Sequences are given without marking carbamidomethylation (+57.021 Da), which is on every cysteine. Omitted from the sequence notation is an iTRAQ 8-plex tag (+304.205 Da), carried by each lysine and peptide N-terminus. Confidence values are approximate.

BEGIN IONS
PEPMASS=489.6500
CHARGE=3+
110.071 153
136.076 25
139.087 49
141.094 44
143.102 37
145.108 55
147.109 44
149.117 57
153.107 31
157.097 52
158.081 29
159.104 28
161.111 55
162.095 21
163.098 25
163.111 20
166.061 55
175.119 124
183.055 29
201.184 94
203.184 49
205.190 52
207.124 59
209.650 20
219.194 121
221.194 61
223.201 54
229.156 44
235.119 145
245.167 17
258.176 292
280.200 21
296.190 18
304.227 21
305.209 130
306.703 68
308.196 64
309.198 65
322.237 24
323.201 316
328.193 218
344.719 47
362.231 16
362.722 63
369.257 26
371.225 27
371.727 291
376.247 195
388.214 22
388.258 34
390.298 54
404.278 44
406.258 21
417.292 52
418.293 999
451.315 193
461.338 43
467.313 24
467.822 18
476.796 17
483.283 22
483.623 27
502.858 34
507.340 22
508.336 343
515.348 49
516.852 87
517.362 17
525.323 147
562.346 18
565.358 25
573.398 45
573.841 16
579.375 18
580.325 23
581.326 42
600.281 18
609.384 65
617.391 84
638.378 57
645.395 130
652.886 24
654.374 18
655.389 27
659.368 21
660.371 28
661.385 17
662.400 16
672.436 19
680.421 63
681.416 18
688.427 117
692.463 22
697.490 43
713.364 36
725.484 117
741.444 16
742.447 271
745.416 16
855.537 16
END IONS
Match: LPPIPHGK
Est. probability: 0.99
Mods: only the fixed ones
Chemical formula: C55[13C]14H115N17[15N]2O15
Share of listed intensity explained: 49%
Bonds covered: 7 of 7
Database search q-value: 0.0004
Species: Phaeodactylum tricornutum
Ion assignments: 110.071 imm. H, 207.124 internal-PH-CO, 235.119 internal-PH, 305.209 whole tag, 308.196 internal-PPI, 323.201 y3 2+, 371.727 y4 2+, 390.298 a1, 418.293 b1, 451.315 y1, 476.796 y6 2+, 508.336 y2, 515.348 b2, 525.323 y7 2+, 645.395 y3, 697.490 a4, 725.484 b4, 742.447 y4, 855.537 y5

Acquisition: Sample species: Phaeodactylum tricornutum. Experimental condition: material: cells. The protein sample was treated with trypsin for digestion. Spectra were acquired on LTQ Orbitrap Velos.